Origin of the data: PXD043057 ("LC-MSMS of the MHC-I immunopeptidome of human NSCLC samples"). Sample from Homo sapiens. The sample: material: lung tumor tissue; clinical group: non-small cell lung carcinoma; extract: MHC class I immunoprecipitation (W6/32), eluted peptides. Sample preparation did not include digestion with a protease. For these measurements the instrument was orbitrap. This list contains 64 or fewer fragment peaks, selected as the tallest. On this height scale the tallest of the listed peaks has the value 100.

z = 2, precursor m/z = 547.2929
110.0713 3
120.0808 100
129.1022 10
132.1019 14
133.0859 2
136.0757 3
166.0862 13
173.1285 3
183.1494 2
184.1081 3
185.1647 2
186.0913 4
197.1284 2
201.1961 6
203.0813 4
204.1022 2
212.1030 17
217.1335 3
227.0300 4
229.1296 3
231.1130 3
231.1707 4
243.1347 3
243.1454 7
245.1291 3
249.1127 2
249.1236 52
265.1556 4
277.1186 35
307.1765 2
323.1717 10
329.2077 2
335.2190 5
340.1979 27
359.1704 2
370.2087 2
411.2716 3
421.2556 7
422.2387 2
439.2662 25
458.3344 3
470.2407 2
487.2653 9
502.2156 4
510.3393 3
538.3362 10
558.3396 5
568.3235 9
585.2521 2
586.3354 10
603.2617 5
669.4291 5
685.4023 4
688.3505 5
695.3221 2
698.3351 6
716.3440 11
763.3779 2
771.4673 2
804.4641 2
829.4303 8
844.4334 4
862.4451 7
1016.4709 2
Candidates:
1. KEEDTILVF, probability 99%
Elemental formula: C50H80N10O17; Theoretical neutral mass: 1092.5703 Da; Share of listed intensity explained: 30%; Bond coverage: 5 of 8; Organism: Homo sapiens; Precursor neutral mass: 1092.571 Da; Residues the ladder does not order: K1-D4
Matched peaks: immonium F = 120.0808, y1 = 166.0862, y2 = 265.1556, b4 = 502.2156, b5-18 = 585.2521, b5 = 603.2617, a6 = 688.3505, b6-18 = 698.3351, b6 = 716.3440, b7 = 829.4303